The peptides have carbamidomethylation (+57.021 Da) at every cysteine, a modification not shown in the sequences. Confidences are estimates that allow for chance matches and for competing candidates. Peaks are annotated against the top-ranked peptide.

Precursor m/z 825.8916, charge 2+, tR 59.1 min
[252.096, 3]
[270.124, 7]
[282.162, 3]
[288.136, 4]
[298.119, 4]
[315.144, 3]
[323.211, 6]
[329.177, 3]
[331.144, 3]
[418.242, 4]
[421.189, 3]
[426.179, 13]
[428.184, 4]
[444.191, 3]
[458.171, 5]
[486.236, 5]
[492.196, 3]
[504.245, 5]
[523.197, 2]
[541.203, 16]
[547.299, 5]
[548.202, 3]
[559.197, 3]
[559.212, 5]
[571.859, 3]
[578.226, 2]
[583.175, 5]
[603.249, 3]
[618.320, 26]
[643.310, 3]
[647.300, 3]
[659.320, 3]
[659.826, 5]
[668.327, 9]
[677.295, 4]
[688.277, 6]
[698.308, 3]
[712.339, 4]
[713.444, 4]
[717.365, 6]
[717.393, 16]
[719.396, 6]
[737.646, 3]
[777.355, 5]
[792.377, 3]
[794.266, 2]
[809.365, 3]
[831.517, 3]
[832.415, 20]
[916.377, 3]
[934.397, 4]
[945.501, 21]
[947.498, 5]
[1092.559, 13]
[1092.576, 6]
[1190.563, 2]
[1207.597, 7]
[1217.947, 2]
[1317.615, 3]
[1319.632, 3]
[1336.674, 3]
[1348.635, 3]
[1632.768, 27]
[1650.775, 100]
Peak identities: 418.242 is y3 +KDR; 618.320 is y5 +AE; 717.393 is y6 +V; 832.415 is y7 +D; 945.501 is y8 +L; 1092.576 is y9 +F; 1207.597 is y10 +D; 668.327 is y11(2+) +Q; 444.191 is b3 +EWQ; 559.212 is b4 +D; 934.397 is b7 +FLD; 1190.563 is y10-17; 659.320 is y11-18(2+); 659.826 is y11-17(2+); 298.119 is b2-18; 426.179 is b3-18; 541.203 is b4-18; 688.277 is b5-18; 916.377 is b7-18; 288.136 is a2; 1650.775 is parent; 504.245 is internal-QDFL
Suggested sequence: EWQDFLDVAEKDR (confidence 99%)
Modifications: none; Formula: C73H107N19O25; Precursor mass error: +0.1 ppm; Intensity explained: 60%; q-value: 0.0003; Protein: Mitochondrial NADH:ubiquinone oxidoreductase 16 kDa subunit (CHLRE_08g378050v5, Q6QAY0); Protein positions: 24-36; Protein's organism: Chlamydomonas reinhardtii; Measured neutral mass: 1649.769 Da; Order not shown by the fragments: E1-W2, A9-E10, K11-R13

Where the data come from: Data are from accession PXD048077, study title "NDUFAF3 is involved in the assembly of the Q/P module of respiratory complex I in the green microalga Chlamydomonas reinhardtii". Source species: Chlamydomonas reinhardtii. The sample was digested using trypsin. These spectra were measured on Q Exactive.